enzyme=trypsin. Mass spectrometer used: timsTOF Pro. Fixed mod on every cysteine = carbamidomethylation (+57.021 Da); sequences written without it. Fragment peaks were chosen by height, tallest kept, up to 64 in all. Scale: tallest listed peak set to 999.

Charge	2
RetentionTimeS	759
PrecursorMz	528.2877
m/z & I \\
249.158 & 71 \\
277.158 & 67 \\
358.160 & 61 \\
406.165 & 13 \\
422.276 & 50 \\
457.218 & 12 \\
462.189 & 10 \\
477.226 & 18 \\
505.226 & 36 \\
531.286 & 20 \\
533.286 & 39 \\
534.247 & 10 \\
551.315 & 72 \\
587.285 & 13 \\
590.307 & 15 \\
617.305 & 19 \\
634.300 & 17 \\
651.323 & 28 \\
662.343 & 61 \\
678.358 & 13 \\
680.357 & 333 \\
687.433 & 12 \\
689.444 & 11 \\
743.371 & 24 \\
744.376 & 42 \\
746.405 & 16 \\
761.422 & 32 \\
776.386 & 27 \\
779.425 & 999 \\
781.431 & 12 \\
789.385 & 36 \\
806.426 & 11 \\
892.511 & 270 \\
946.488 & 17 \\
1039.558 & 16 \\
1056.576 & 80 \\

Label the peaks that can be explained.
y3	422.28
y4	551.32
y5	680.36
y6	779.43
y7	892.51
b2	277.16
b5	634.30
y5-H2O	662.34
y6-H2O	761.42
a2	249.16
int VEE	358.16
int VEEF	505.23

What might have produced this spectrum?
YLVEEFKK [high]

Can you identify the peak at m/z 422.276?
The ion y3 accounts for m/z 422.276: the last 3 residues (FKK), charge 1+.